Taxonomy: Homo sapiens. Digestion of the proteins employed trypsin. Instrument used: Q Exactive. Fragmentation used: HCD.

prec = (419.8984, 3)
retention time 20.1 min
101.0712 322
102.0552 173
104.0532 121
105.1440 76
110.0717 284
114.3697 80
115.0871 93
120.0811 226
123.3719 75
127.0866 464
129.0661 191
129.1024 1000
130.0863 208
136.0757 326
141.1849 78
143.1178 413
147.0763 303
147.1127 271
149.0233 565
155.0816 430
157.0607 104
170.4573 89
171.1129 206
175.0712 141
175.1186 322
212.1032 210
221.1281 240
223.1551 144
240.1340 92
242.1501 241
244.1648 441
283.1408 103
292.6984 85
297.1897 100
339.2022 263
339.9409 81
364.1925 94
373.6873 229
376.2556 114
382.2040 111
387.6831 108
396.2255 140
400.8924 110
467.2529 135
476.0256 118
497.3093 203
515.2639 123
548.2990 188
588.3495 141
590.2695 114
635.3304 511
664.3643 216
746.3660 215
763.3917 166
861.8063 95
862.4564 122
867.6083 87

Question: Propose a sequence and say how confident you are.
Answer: GPGLAVQSGDKTK (0.99)

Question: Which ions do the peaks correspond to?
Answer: 147.1127 = y1 +K, 376.2556 = y3 +KT, 548.2990 = y5 +GD, 635.3304 = y6 +S, 763.3917 = y7 +Q, 382.2040 = y7^2, 862.4564 = y8 +V, 467.2529 = y9^2 +A, 400.8924 = y12^3 +PGL, 155.0816 = b2 +GP, 212.1032 = b3 +G, 396.2255 = b5 +LA, 129.1024 = y1-18, 130.0863 = y1-17, 746.3660 = y7-17, 373.6873 = y7-17^2, 127.0866 = a2, 242.1501 = int GLA, 339.2022 = int PGLA, 101.0712 = immonium Q